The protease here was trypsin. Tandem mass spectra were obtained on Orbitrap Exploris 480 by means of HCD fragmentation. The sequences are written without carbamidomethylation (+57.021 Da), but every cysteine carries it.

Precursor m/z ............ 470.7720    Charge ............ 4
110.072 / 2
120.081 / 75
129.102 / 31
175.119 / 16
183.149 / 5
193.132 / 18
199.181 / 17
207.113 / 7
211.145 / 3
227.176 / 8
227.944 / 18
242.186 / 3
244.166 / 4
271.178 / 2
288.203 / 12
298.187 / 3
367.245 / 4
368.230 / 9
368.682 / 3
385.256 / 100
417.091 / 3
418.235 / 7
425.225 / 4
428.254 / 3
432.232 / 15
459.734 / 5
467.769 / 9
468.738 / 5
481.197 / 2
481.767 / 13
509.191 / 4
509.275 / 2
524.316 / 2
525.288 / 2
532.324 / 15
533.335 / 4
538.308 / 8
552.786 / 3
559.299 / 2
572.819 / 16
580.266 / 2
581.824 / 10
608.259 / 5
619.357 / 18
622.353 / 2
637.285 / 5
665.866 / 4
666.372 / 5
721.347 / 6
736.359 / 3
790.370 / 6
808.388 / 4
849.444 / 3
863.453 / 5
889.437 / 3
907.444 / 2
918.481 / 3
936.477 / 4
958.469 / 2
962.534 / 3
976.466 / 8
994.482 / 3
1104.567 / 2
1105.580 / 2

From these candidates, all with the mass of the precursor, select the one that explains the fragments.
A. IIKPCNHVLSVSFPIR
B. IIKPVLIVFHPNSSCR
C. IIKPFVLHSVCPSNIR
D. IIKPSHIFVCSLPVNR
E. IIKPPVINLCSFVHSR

Answer: A, IIKPCNHVLSVSFPIR. Tally of matched b and y ions: 14 for A, 3 for B, 4 for C, 3 for D and 3 for E.

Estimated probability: 99%
Fragment matches: 175.119 -> y1, 288.203 -> y2, 385.256 -> y3, 193.132 -> y3++, 532.324 -> y4, 619.357 -> y5, 509.275 -> y13+++, 227.176 -> b2, 863.453 -> b7, 432.232 -> b7++, 962.534 -> b8, 481.767 -> b8++, 538.308 -> b9++, 581.824 -> b10++, 271.178 -> y2-NH3, 367.245 -> y3-H2O, 368.230 -> y3-NH3, 572.819 -> b10-H2O++, 622.353 -> b11-H2O++, 665.866 -> b12-H2O++, 199.181 -> a2, 183.149 -> PI-CO internal, 211.145 -> PI internal, 242.186 -> IK internal, 509.191 -> PCNH internal, 608.259 -> PCNHV internal, 721.347 -> PCNHVL internal, 110.072 -> imm. H, 120.081 -> imm. F, 666.372 -> b12-H2O++ M+1